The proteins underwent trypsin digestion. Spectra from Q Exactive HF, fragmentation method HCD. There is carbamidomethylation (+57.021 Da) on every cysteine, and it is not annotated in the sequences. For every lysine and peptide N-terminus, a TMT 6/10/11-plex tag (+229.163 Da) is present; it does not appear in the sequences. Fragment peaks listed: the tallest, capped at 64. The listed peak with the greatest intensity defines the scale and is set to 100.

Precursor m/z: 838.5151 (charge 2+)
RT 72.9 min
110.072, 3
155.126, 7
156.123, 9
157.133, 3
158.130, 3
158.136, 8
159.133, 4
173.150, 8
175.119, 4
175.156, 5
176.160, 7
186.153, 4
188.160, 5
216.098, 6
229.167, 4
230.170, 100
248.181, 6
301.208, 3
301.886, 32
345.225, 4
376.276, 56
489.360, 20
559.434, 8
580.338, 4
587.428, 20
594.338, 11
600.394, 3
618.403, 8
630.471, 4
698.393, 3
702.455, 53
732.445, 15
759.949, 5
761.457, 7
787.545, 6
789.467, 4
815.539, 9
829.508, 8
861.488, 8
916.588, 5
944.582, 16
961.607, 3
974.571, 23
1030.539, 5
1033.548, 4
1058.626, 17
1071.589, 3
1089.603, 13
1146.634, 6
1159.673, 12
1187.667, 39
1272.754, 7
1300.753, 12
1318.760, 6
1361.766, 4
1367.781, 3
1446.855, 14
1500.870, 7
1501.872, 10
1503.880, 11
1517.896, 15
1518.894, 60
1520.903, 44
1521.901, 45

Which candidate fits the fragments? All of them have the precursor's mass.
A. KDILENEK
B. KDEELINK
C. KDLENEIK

The answer is KDLENEIK, option C. In terms of matched b and y ions, the counts are 8 for A, 6 for B and 15 for C.

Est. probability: 99%
Fragment ions: intact tag at 230.170, y1 at 376.276, y2 at 489.360, a1 at 559.434, b1 at 587.428, b6(2+) at 594.338, y3-18 at 600.394, y3 at 618.403, b2 at 702.455, y4 at 732.445, a3 at 787.545, b3 at 815.539, p-18(2+) at 829.508, y5 at 861.488, a4 at 916.588, b4 at 944.582, y6 at 974.571, b5 at 1058.626, y7-18 at 1071.589, y7 at 1089.603, a6 at 1159.673, b6 at 1187.667, a7 at 1272.754, b7 at 1300.753